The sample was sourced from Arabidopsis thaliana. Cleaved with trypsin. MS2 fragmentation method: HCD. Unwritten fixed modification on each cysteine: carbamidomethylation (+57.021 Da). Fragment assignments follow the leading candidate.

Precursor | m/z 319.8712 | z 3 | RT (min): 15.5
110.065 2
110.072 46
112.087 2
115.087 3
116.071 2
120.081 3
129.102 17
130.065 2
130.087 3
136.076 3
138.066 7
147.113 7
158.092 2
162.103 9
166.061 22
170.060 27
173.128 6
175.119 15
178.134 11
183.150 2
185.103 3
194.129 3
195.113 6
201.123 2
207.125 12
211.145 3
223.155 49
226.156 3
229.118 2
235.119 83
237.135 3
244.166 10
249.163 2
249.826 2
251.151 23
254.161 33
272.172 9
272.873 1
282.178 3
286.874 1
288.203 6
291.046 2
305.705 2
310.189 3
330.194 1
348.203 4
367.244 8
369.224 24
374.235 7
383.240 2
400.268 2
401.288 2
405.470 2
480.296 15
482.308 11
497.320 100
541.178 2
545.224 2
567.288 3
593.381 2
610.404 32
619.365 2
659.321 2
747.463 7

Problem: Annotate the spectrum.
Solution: 110.072 is Imm-H; 112.087 is Imm-R-17; 129.102 is y1-18; 130.087 is y1-17; 147.113 is y1; 183.150 is a2; 211.145 is b2; 226.156 is y2-18; 244.166 is y2; 249.163 is y4^2; 249.826 is y6^3; 282.178 is y7^3; 305.705 is y5^2; 330.194 is b3-18; 348.203 is b3; 367.244 is int(IPR); 374.235 is y6^2; 383.240 is y3-17; 400.268 is y3; 480.296 is y4-17; 497.320 is y4; 593.381 is y5-17; 610.404 is y5; 747.463 is y6

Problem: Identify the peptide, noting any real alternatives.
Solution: LPHIPRPK
Posterior probability: 0.99